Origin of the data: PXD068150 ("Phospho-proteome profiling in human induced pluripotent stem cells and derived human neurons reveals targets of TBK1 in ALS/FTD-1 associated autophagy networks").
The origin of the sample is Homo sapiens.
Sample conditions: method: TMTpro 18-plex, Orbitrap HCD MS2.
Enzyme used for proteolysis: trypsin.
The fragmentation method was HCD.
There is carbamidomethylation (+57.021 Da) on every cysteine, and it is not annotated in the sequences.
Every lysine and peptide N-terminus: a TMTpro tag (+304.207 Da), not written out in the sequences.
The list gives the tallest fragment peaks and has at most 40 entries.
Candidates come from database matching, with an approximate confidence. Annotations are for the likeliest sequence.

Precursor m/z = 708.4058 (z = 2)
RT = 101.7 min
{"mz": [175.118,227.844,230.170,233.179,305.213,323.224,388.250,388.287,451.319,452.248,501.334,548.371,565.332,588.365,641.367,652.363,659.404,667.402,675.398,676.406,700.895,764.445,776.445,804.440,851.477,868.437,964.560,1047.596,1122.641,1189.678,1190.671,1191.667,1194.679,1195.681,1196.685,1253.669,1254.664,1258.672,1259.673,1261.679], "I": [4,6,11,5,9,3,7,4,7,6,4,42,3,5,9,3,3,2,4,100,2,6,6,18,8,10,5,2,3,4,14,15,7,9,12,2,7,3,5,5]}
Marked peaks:
* 451.319 = y1 +K
* 548.371 = y2 +P
* 764.445 = y4 +SE
* 851.477 = y5 +S
* 964.560 = y6 +L
* 452.248 = b1 +M[+15.9949]
* 565.332 = b2 +L
* 652.363 = b3 +S
* 868.437 = b5 +SE
* 659.404 = y3-H2O
* 501.334 = b2-CH4SO
* 588.365 = b3-CH4SO
* 675.398 = b4-CH4SO
* 804.440 = b5-CH4SO
* 676.406 = parent-CH4SO++
* 305.213 = whole tag
Putative IDs: {"M[+15.9949]LSSEPK": "very high"}
Monoisotopic mass: 1414.7987 Da | Share of listed intensity explained: 61%